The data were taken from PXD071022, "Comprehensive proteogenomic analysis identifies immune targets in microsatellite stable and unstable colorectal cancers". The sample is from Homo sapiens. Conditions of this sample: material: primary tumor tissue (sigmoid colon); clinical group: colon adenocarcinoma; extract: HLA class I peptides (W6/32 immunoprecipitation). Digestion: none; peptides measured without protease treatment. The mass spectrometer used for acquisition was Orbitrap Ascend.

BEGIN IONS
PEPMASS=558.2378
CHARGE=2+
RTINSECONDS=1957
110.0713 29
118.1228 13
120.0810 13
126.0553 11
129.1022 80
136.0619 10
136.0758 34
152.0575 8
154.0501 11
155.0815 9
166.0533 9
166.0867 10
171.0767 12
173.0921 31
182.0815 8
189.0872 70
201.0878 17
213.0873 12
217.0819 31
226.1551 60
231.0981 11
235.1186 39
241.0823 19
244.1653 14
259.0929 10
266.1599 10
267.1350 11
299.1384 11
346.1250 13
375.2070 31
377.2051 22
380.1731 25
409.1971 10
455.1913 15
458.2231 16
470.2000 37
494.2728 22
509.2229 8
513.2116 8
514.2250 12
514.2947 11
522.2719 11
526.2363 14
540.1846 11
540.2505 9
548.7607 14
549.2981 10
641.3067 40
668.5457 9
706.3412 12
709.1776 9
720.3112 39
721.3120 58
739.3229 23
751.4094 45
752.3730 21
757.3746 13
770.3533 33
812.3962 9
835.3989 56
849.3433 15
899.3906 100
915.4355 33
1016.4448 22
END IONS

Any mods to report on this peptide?
Yes, the following: oxidation on M5.

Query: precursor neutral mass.
The neutral mass is 1114.461 Da, from (m/z − 1.00728) × 2.

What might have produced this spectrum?
SEEEM[Oxidation]ARTF - 99%

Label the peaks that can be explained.
166.09 y1 | 267.14 y2 | 494.27 y4 | 641.31 y5 | 770.35 y6 | 899.39 y7 | 217.08 b2 | 346.13 b3 | 849.34 b7 | 835.40 y7-64 | 189.09 a2 | 526.24 precursor-64^2 | 120.08 imm(F)

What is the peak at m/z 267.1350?
The ion at m/z 267.1350 is y2, corresponding to the last 2 residues (TF), charge 1+.

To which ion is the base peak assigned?
The peak at m/z 899.3906 is y7: the last 7 residues (EEMARTF), charge 1+.

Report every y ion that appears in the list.
y1, y2, y4, y5, y6 and y7.